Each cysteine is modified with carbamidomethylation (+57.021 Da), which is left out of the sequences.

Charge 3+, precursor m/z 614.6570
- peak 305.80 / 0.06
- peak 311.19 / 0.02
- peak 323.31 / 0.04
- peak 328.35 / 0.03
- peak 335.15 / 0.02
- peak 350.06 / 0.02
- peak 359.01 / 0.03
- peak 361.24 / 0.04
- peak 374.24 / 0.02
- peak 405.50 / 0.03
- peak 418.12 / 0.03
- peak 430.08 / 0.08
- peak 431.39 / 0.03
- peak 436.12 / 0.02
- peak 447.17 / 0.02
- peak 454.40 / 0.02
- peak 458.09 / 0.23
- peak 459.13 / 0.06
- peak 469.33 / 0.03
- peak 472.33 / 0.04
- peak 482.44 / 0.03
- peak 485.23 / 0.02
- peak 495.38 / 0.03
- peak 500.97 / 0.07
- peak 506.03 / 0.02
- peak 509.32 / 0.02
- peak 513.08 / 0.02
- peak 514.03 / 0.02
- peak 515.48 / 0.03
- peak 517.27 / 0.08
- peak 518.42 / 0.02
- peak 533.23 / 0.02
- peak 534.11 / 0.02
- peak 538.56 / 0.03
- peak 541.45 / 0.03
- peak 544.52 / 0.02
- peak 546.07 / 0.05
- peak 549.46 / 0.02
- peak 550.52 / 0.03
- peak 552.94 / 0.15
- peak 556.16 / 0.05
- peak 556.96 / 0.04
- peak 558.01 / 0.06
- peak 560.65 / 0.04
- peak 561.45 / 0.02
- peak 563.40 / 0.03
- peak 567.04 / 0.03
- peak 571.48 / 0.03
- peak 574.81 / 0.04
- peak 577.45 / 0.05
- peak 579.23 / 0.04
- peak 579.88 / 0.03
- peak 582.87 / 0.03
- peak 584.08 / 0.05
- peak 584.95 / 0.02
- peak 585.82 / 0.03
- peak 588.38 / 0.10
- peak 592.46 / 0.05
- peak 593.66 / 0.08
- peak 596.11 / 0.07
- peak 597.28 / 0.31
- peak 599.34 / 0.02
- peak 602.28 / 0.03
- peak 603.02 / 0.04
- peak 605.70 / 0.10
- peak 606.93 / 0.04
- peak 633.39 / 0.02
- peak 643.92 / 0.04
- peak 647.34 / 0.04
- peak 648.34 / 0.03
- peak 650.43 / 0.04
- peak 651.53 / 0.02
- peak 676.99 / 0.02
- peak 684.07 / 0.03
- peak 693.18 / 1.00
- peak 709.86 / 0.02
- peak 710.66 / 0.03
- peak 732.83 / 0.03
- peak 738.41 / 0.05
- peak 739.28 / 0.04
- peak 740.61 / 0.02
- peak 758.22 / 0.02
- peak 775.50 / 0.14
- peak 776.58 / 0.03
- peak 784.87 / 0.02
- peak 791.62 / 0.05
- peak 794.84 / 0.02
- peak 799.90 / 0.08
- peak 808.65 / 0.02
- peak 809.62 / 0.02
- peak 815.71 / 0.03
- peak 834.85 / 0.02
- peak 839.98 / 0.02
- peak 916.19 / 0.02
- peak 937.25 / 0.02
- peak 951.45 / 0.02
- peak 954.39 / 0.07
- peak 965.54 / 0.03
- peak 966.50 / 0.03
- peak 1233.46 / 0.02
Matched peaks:
* 430.08 = a4
* 458.09 = b4
* 459.13 = b4 isotope
* 517.27 = b11^2
* 552.94 = b12^2
* 693.18 = y14^2
* 738.41 = y6
Ranking:
1) DENVPPPAAAAAQPPQIR - very high, 99%
Mods: none
Elemental formula: C80H128N24O26
Precursor error: +3.3 ppm
Backbone bonds with an ion: 3 of 17
Precursor neutral mass: 1840.949 Da

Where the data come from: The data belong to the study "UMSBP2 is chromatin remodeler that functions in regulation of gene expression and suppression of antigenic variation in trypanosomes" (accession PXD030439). This sample is of Trypanosoma brucei origin. The sample: material: cell lysate; treatment: affinity pull-down with TbUMSBP2 bait; extract: high-salt eluate, SDS-PAGE gel band, tryptic digest. Enzyme: trypsin. The instrument in this experiment was LTQ Orbitrap; ions were fragmented by CID. Expect fragment mass errors of up to 0.5 m/z.